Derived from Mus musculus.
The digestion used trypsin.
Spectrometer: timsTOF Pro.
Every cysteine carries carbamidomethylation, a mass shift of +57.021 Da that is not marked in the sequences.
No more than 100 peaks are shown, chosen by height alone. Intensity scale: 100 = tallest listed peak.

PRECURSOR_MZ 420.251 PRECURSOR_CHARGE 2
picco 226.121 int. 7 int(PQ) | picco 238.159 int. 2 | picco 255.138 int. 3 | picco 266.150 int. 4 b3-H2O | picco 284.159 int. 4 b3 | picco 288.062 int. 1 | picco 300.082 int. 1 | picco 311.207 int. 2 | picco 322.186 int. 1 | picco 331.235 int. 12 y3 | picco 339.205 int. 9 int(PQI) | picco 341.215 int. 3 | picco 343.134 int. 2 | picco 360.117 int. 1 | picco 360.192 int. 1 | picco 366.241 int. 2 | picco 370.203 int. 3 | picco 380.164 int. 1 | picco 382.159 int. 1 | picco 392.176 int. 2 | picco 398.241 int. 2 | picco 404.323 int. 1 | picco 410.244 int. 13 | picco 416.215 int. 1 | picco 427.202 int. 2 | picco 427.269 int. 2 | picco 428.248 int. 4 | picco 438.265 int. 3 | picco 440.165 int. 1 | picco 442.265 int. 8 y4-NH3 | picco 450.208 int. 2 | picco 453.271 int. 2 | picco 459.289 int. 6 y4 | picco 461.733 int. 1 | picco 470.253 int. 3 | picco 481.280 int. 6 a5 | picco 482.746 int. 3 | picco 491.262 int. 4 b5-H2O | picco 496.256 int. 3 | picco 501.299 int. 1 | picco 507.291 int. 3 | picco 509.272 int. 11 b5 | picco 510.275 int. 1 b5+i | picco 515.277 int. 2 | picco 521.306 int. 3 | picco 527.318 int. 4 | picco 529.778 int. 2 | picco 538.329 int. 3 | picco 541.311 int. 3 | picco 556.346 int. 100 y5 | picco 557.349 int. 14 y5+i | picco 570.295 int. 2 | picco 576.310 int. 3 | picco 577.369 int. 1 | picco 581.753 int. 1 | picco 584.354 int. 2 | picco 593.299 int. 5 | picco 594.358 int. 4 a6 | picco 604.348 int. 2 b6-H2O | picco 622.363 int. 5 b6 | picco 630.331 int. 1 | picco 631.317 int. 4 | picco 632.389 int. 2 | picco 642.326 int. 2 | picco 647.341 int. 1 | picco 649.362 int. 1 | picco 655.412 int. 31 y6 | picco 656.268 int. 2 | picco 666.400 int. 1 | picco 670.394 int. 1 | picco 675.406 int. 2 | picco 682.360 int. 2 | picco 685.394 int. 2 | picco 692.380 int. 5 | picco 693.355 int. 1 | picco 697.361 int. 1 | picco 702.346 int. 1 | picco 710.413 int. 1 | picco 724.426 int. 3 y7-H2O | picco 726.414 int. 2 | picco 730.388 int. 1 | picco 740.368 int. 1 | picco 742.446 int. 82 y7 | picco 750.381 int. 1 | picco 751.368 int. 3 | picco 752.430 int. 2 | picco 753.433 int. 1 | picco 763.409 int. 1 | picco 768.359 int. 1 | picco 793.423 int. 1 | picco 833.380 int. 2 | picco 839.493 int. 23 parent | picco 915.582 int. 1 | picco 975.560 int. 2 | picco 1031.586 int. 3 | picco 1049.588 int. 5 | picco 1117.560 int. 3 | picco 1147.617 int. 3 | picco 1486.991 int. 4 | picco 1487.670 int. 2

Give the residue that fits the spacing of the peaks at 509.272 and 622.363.
With a residue mass of 113.084, leucine or isoleucine (L/I) matches the gap of 113.091.

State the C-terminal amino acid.
Lysine, i.e. K.

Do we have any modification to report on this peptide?
Nope.

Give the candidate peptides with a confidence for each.
PSVPQIAK (99%)

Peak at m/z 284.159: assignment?
The annotation at m/z 284.159 is b3, which stands for the first 3 residues (PSV), charge 1+.